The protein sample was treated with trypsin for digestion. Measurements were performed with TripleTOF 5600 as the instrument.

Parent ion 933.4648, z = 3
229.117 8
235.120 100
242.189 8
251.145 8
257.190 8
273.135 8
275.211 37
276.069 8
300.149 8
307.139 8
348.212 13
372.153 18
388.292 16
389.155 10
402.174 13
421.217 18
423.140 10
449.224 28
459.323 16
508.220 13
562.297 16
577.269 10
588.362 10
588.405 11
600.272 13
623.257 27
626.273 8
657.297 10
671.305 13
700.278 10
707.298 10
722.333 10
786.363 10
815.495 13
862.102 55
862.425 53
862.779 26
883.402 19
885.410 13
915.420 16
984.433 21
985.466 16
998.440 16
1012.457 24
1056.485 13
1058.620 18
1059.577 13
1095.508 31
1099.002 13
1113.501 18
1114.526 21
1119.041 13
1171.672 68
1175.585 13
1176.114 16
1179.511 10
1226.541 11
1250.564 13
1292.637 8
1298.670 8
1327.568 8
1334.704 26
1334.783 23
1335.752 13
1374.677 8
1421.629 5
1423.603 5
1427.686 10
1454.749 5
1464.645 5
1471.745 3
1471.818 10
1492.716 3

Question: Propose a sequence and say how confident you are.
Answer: {"VDPHLC(cam)DFLETHYLNEQVEAIKK": 0.99}

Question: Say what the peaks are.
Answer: y2 (275.211), y3 (388.292), y4 (459.323), y5 (588.362), y7 (815.495), y10 (1171.672), y12 (1471.818), y18 2+ (1119.041), y19 2+ (1175.585), y21 2+ (1292.637), y21 3+ (862.102), b5 (562.297), b6 (722.333), b8 (984.433), b10 (1226.541), b12 (1464.645), b17 2+ (1056.485), y12-NH3 (1454.749), int(THY) (402.174), int(PHLC(cam)D) (623.257)